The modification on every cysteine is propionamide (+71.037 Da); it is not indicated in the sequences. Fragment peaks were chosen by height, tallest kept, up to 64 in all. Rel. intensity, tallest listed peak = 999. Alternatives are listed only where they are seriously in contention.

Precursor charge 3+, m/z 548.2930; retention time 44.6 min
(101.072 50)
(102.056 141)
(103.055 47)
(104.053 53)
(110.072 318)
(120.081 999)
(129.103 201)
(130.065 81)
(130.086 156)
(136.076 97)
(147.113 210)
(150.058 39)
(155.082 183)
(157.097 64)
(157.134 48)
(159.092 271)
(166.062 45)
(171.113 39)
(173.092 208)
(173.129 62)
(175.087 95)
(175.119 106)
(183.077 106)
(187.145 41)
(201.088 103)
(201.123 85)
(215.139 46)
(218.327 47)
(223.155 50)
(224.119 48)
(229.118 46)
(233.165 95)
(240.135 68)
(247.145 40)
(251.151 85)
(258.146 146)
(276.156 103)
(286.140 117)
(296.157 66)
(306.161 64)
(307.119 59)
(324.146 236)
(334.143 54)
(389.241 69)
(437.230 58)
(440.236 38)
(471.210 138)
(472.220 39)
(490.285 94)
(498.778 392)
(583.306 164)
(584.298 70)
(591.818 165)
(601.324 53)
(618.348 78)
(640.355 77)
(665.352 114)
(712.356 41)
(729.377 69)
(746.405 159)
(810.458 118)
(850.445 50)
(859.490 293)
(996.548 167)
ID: EALFWHLQQTLEK (almost certain, 99%)
PTMs: none
Chemical formula: C77H115N19O21
Calculated mass: 1641.8515 Da
Precursor error: +3.5 ppm
Cleavages seen: 11 of 12
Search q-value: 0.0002
Residues the ladder does not order: E1-A2
Fragment assignments: imm(Q) 101.07, a_1 102.06, imm(H) 110.07, imm(F) 120.08, y_1-H2O 129.10, y_1-NH3 130.09, y_1 147.11, imm(W) 159.09, a_2 173.09, b_2-H2O 183.08, internal TL-CO 187.15, b_2 201.09, internal TL 215.14, internal HL-CO 223.16, internal HL 251.15, y_2-H2O 258.15, y_2 276.16, b_3-H2O 296.16, internal WH 324.15, y_3 389.24, internal WHL 437.23, y_4 490.29, y_8^2 498.78, y_9-NH3^2 583.31, internal LFWH 584.30, y_9^2 591.82, y_5-NH3 601.32, y_5 618.35, y_10^2 665.35, y_6-NH3 729.38, y_6 746.41, y_7 859.49, y_8 996.55

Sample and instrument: Cleaved with trypsin. MS used: Q Exactive.